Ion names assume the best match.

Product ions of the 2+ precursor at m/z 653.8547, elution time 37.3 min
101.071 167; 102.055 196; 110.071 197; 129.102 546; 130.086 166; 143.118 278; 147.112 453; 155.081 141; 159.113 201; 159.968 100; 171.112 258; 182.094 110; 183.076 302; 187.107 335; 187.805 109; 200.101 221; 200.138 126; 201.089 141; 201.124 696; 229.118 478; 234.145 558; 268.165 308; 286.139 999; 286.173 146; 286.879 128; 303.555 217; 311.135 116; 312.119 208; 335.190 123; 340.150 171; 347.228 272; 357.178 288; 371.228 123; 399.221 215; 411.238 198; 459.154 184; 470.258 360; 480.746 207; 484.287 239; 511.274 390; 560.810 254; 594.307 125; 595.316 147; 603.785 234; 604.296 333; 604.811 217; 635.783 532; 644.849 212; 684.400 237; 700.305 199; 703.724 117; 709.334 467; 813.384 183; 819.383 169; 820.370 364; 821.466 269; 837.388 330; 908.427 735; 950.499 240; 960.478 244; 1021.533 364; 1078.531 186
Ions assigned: 147.112 [y(1)] | 234.145 [y(2)] | 347.228 [y(3)] | 484.287 [y(4)] | 684.400 [y(6)] | 821.466 [y(7)] | 411.238 [y(7)++] | 950.499 [y(8)] | 1021.533 [y(9)] | 511.274 [y(9)++] | 560.810 [y(10)++] | 187.107 [b(2)] | 286.173 [b(3)] | 960.478 [b(9)] | 480.746 [b(9)++] | 129.102 [y(1)-H2O] | 130.086 [y(1)-NH3] | 595.316 [y(11)-H2O++] | 268.165 [b(3)-H2O] | 159.113 [a(2)] | 644.849 [precursor-H2O++] | 102.055 [Imm-E] | 110.071 [Imm-H]
Best match: VSVAEHSLHLSK
Chance of being right: 90%
PTMs: none; Elemental formula: C57H95N17O18; Calculated monoisotopic mass: 1305.7041 Da; Precursor mass error: -7.1 ppm; Matched intensity: 38%; Bond coverage: 9 of 11; Protein: Peroxiredoxin-4 (PRDX4, Q9BGI2); Species: Bos taurus; Observed mass: 1305.695 Da; Residues whose order the peaks leave open: V1-S2, S7-L8
Probably mixed in: DLGLAQDSATSTK (2+), giving 229.118 [b(2)] | 286.139 [b(3)] | 335.190 [y(3)] | 399.221 [b(4)] | 470.258 [b(5)] | 594.307 [y(6)] | 709.334 [y(7)] | 837.388 [y(8)] | 908.427 [y(9)] | 1078.531 [y(11)]

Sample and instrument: The analysed material came from Bos taurus. Proteins were proteolysed with trypsin. Acquisition was done on Q Exactive HF.